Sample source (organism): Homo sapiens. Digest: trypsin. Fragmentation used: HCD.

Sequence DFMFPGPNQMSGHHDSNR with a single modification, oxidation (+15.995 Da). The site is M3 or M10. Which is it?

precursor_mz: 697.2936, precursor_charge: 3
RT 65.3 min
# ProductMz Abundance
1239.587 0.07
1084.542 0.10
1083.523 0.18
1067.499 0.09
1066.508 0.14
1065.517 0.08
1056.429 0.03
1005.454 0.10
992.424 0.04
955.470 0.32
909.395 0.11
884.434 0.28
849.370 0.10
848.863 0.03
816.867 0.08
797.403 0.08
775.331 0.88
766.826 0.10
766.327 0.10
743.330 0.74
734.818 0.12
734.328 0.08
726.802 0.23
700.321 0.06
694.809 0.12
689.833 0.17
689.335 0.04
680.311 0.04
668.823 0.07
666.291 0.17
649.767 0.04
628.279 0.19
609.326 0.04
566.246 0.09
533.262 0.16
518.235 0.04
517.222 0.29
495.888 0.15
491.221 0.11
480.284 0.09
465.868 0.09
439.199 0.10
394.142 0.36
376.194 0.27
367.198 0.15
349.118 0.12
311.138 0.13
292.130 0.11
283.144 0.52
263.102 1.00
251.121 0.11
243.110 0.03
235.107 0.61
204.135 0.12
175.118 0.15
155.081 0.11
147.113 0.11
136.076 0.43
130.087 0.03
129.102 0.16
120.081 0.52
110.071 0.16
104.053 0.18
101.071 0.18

The modification is on M10: DFMFPGPNQM[Oxidation]SGHHDSNR. M10 accounts for b3 at 394.142, y13 2+ at 726.802 and y14 2+ at 775.331, which M3 cannot do.

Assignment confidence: 99%
Assignments:
101.07 → imm. Q
104.05 → imm. M
110.07 → imm. H
120.08 → imm. F
155.08 → internal-PG
175.12 → y1
235.11 → a2
243.11 → internal-NQ
263.10 → b2
376.19 → y3
394.14 → b3
491.22 → y4
566.25 → y15 3+
628.28 → y5
649.77 → y11 2+
694.81 → y13-CH4SO 2+
726.80 → y13 2+
743.33 → y14-CH4SO 2+
766.33 → y14-H2O 2+
766.83 → y14-H2O 2+ 13C
775.33 → y14 2+
816.87 → y15-CH4SO 2+
848.86 → y15 2+
909.40 → y8
992.42 → y9-CH4SO
1056.43 → y9